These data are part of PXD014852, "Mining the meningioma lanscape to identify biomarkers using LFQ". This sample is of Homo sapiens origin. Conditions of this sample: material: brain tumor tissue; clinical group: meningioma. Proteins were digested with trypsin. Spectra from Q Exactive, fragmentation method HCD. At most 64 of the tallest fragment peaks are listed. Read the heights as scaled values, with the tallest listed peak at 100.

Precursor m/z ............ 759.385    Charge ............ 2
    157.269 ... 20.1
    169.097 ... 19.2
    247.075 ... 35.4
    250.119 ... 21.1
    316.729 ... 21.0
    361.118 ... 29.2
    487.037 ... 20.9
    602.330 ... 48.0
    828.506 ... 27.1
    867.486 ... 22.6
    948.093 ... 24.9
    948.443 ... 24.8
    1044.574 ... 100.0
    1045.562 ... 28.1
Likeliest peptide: DMNLTDLLGELQR
Confidence in the match: high
Modifications: none
Chemical formula: C63H108N18O23S
Theoretical neutral mass: 1516.7555 Da
Share of listed intensity explained: 54%
Bond coverage: 5 of 12
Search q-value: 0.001
Neutral mass: 1516.755 Da
Cleavage: one end was not made by the enzyme
Marked peaks: {"b2": 247.075, "b3": 361.118, "y5": 602.330, "y7": 828.506, "y9": 1044.574}